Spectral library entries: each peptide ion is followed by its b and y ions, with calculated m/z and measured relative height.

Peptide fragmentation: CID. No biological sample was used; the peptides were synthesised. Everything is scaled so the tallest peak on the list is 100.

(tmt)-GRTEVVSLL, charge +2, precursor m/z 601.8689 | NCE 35
(245.186,3) <y2>
(287.192,2) <b1>
(332.218,1) <y3>
(337.195,18) <b4(2+)>
(386.729,15) <b5(2+)>
(431.286,1) <y4>
(436.264,22) <b6(2+)>
(443.293,7) <b2>
(458.777,4) <y8(2+)>
(479.780,96) <b7(2+)>
(530.355,2) <y5>
(536.322,100) <b8(2+)>
(673.383,4) <b4>
(772.451,9) <b5>
(871.520,17) <b6>
(916.546,1) <y8>
(958.552,15) <b7>
(1071.636,3) <b8>

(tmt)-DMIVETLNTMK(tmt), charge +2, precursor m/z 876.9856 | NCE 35
(345.197,53) <b1>
(376.276,34) <y1>
(476.238,71) <b2>
(507.316,24) <y2>
(589.322,100) <b3>
(608.364,28) <y3>
(688.390,67) <b4>
(704.891,9) <y10(2+)>
(722.407,60) <y4>
(817.433,75) <b5>
(835.491,41) <y5>
(918.480,38) <b6>
(936.539,73) <y6>
(1031.564,19) <b7>
(1065.581,76) <y7>
(1145.607,21) <b8>
(1164.650,92) <y8>
(1246.655,11) <b9>
(1277.734,26) <y9>
(1377.696,9) <b10>
(1408.774,24) <y10>

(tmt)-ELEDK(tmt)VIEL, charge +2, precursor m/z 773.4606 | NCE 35
(359.213,14) <b1>
(472.297,10) <b2>
(473.297,10) <y4>
(586.850,10) <b6(2+)>
(601.339,28) <b3>
(643.392,52) <b7(2+)>
(707.913,100) <b8(2+)>
(716.366,44) <b4>
(945.582,32) <y6>
(1073.624,8) <b5>
(1187.708,4) <y8>

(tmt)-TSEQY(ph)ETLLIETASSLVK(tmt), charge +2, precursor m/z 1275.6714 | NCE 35
(376.276,47) <y1>
(418.250,12) <b2>
(475.344,10) <y2>
(547.292,7) <b3>
(588.428,17) <y3>
(588.855,10) <y9(2+)>
(675.460,13) <y4>
(701.940,3) <y11(2+)>
(752.463,5) <y12(2+)>
(762.492,23) <y5>
(816.985,11) <y13(2+)>
(833.529,29) <y6>
(918.381,26) <b5>
(934.577,51) <y7>
(1002.529,21) <y15(2+)>
(1047.423,34) <b6>
(1063.620,74) <y8>
(1067.050,37) <y16(2+)>
(1110.566,48) <y17(2+)>
(1148.471,32) <b7>
(1176.704,100) <y9>
(1261.555,42) <b8>
(1289.788,64) <y10>
(1374.639,57) <b9>
(1402.872,26) <y11>
(1487.723,63) <b10>
(1503.920,24) <y12>
(1616.766,31) <b11>
(1632.962,14) <y13>
(1717.813,14) <b12>
(1788.851,5) <b13>
(1875.883,8) <b14>
(1962.915,3) <b15>

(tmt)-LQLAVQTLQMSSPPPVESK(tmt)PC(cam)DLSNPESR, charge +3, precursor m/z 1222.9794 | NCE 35
(471.313,7) <b2>
(488.246,5) <y4>
(584.397,8) <b3>
(602.289,3) <y5>
(655.434,21) <b4>
(689.321,4) <y6>
(754.502,18) <b5>
(766.390,3) <y11(2+)>
(802.405,34) <y7>
(809.906,10) <y12(2+)>
(874.428,3) <y13(2+)>
(882.561,15) <b6>
(917.432,2) <y8>
(972.488,8) <y15(2+)>
(983.609,7) <b7>
(1021.015,14) <y16(2+)>
(1069.541,100) <y17(2+)>
(1096.693,8) <b8>
(1113.057,12) <y18(2+)>
(1156.573,14) <y19(2+)>
(1174.516,30) <y10>
(1224.751,5) <b9>
(1247.211,4) <b19(2+)>
(1342.665,2) <y22(2+)>
(1355.792,12) <b10>
(1375.753,1) <b21(2+)>
(1393.188,4) <y23(2+)>
(1433.266,19) <b22(2+)>
(1442.824,6) <b11>
(1457.218,5) <y24(2+)>
(1489.808,2) <b23(2+)>
(1506.752,6) <y25(2+)>
(1529.856,8) <b12>
(1531.774,3) <y11>
(1542.271,7) <y26(2+)>
(1598.813,3) <y27(2+)>
(1618.806,5) <y12>
(1703.394,4) <b27(2+)>
(1747.848,7) <y13>
(1943.969,3) <y15>

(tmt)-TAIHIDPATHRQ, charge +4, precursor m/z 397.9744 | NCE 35
(147.076,2) <y1>
(220.622,6) <y3(2+)>
(271.146,5) <y4(2+)>
(303.178,3) <y2>
(306.664,1) <y5(2+)>
(313.167,3) <y8(3+)>
(326.703,16) <b4(2+)>
(331.218,2) <b1>
(355.191,71) <y6(2+)>
(358.853,9) <y9(3+)>
(383.245,13) <b5(2+)>
(402.255,2) <b2>
(412.704,4) <y7(2+)>
(420.227,4) <y11(3+)>
(429.573,3) <b10(3+)>
(440.236,100) <y3>
(469.246,16) <y8(2+)>
(481.607,4) <b11(3+)>
(489.285,14) <b7(2+)>
(515.339,12) <b3>
(524.803,18) <b8(2+)>
(537.776,3) <y9(2+)>
(541.284,10) <y4>
(575.327,2) <b9(2+)>
(612.321,1) <y5>
(652.398,1) <b4>
(709.374,1) <y6>

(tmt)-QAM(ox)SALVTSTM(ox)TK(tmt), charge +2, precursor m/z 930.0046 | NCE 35
(358.229,35) <b1>
(376.276,45) <y1>
(429.266,22) <b2>
(457.247,2) <y6(2+)>
(477.323,22) <y2>
(506.781,1) <y7(2+)>
(576.301,15) <b3>
(598.842,13) <y9(2+)>
(624.359,9) <y3>
(642.358,8) <y10(2+)>
(663.333,17) <b4>
(725.406,23) <y4>
(734.370,40) <b5>
(751.394,3) <y12(2+)>
(812.439,43) <y5>
(847.455,71) <b6>
(913.486,100) <y6>
(946.523,67) <b7>
(1012.555,51) <y7>
(1047.571,26) <b8>
(1125.639,35) <y8>
(1134.603,10) <b9>
(1196.676,19) <y9>
(1235.650,10) <b10>
(1283.708,19) <y10>
(1382.686,6) <b11>
(1430.743,6) <y11>
(1483.733,12) <b12>
(1501.780,19) <y12>

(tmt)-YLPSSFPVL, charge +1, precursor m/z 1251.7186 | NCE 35
(393.234,13) <b1>
(506.318,42) <b2>
(603.370,2) <b3>
(690.402,11) <b4>
(746.408,17) <y7>
(777.434,39) <b5>
(859.492,10) <y8>
(924.503,100) <b6>
(1021.556,5) <b7>
(1120.624,43) <b8>

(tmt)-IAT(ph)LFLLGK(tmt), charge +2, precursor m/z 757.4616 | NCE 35
(343.254,2) <b1>
(376.276,1) <y1>
(433.297,2) <y2>
(546.381,2) <y3>
(659.465,3) <y4>
(708.389,100) <b4>
(806.534,3) <y5>
(855.458,2) <b5>
(919.618,8) <y6>
(968.542,2) <b6>
(1081.626,1) <b7>